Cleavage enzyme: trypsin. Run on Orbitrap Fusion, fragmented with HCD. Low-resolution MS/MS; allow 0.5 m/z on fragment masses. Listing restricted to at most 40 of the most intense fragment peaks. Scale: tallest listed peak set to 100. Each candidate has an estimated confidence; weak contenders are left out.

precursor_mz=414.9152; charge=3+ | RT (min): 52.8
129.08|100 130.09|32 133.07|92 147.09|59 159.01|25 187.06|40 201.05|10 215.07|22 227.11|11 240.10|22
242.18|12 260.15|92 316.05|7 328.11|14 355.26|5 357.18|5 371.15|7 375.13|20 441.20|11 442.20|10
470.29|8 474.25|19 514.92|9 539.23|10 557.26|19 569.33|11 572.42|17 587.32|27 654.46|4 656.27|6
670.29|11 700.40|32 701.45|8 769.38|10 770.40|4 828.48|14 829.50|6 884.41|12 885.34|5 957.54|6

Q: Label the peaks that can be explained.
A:
mz,ion
147.09,y1 +K
260.15,y2 +L
375.13,y3 +D
474.25,y4 +V
587.32,y5 +L
700.40,y6 +L
828.48,y7 +K
957.54,y8 +E
514.92,y9++ +A
572.42,y10++ +D
215.07,b2 +VD
656.27,b6
769.38,b7 +L
129.08,y1-H2O
242.18,y2-H2O
357.18,y3-H2O
569.33,y5-H2O
470.29,y8-H2O++
187.06,a2
701.45,y6 M+1
770.40,b7 M+1
829.50,y7 M+1

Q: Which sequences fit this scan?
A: VDAEKLLVDLK (near certain, 99%)

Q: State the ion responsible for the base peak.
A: mz=129.08; ion=y1-H2O; description=the last residue (K), charge 1+ after loss of water

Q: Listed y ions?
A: y1, y2, y3, y4, y5, y6, y7, y8, y9 and y10.

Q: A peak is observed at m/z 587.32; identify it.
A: Ion: y5. m/z: 587.32. Corresponds to the last 5 residues (LVDLK), charge 1+.

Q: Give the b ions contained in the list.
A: b2, b6 and b7.